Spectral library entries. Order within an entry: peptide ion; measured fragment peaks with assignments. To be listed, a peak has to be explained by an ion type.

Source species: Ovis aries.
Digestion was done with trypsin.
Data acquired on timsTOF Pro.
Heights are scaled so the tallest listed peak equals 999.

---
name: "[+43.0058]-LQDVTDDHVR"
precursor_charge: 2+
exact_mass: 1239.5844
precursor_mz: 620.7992
mass_to_charge: [274.189,285.156,371.677,400.183,411.248,478.721,509.242,533.754,534.243,542.754,612.285,623.297,624.270,641.298,742.345,823.389,841.413,938.445,939.427,956.447,1067.476,1084.498]
y: [40,98,271,213,318,155,112,182,662,167,148,15,185,364,999,122,375,55,66,425,57,252]
annotation: ["y2","b2","y6++","b3","y3","y8++","y4-NH3","b9++","y9-NH3++","y9++","parent-NH3++","y5-H2O","y5-NH3","y5","y6","y7-H2O","y7","y8-H2O","y8-NH3","y8","y9-NH3","y9"]
Certainty: high, 85%

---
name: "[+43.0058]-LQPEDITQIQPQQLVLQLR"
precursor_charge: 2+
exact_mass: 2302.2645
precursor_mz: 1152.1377
mass_to_charge: [288.205,342.128,416.255,470.186,511.259,529.348,626.282,684.318,739.354,741.497,822.392,840.426,950.462,1010.059,1065.588,1074.075,1077.648,1081.545,1094.675,1143.130,1564.904]
y: [116,454,999,111,177,555,510,651,389,212,394,126,202,131,338,338,126,257,242,242,111]
annotation: ["y2","internal PED","y3","internal QPED","b4","y4","b5","internal PEDITQ","b6","y6","b7-H2O","b7","b8-H2O","y17++","y18-NH3++","y18++","y9-NH3","b9","y9","parent-H2O++","y13"]
Certainty: high, 90%

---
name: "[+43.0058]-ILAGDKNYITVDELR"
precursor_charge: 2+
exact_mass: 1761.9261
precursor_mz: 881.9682
mass_to_charge: [270.185,288.205,341.220,417.247,532.277,625.850,631.338,683.351,732.386,738.381,747.385,786.407,803.919,845.484,873.454,1008.533,1122.570,1422.733,1493.742]
y: [942,375,114,333,578,338,187,958,551,120,999,177,796,297,812,177,812,521,166]
annotation: ["b2","y2","b3","y3","y4","y10++","y5","y11++","y6","b13++","y13++","b14-NH3++","y14++","y7","parent-NH3++","y8","y9","y12","y13"]
Certainty: high, 85%